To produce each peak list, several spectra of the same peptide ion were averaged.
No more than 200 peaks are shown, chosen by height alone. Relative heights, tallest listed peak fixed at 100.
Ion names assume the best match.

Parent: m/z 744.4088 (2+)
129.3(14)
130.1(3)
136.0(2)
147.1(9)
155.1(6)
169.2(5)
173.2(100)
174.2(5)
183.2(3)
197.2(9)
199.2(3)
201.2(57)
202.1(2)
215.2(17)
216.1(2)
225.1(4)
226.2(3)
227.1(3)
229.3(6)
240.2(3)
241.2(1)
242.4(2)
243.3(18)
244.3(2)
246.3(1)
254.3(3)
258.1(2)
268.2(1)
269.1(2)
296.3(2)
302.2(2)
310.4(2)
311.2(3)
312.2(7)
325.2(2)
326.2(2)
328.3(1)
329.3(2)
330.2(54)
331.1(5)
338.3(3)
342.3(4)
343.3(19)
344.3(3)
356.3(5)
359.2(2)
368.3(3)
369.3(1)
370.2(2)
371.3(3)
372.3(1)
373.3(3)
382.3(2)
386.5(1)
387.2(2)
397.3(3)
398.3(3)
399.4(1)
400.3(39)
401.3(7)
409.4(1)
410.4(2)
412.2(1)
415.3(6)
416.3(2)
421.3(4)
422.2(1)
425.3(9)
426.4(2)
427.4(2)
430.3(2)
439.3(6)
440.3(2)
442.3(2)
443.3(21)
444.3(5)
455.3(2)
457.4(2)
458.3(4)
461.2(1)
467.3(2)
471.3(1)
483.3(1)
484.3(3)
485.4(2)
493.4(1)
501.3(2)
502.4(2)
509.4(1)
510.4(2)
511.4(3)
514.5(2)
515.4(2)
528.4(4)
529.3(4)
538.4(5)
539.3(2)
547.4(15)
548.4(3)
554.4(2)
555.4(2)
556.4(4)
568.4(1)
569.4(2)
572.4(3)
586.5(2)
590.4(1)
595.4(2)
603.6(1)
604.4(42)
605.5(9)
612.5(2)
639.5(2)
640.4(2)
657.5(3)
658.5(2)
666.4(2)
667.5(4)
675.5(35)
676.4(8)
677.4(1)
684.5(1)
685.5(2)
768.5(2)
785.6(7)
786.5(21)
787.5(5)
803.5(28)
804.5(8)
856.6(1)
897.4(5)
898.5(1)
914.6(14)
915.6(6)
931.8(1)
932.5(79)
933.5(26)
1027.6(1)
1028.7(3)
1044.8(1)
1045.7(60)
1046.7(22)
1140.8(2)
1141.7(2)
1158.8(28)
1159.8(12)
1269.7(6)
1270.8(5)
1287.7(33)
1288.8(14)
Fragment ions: y1 = 147.1, y3 = 343.3, y4 = 400.3, y5 = 547.4, y6 = 604.4, y7 = 675.5, y7++ = 338.3, y8 = 803.5, y9 = 932.5, y10 = 1045.7, y11 = 1158.8, y12 = 1287.7, b2 = 201.2, b3 = 330.2, b4 = 443.3, b5 = 556.4, b6 = 685.5, y1-H2O = 129.3, y2-NH3 = 229.3, y3-NH3 = 326.2, y4-H2O = 382.3, y8-NH3 = 786.5, y9-H2O = 914.6, y12-H2O = 1269.7, b2-H2O = 183.2, b3-H2O = 312.2, b4-H2O = 425.3, b5-H2O = 538.4, b6-H2O = 667.5, a2 = 173.2, a4 = 415.3, a5 = 528.4, y4 13C = 401.3, b4-H2O 13C = 426.4, b4 13C = 444.3, b5-H2O 13C = 539.3, y5 13C = 548.4, y6 13C = 605.5, y7 13C = 676.4, y8-NH3 13C = 787.5, y8 13C = 804.5, y9 13C = 933.5, y10 13C = 1046.7, y11 13C = 1159.8, y12 13C = 1288.8
Sequence: TVELLEQAGFGPVK
ID confidence: high
Lower-ranked matches: none
Intensity explained: 75%

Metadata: Species of origin: Zea mays. Fragmentation technique: HCD. Fragment masses are of low resolution, good to about 0.5 m/z.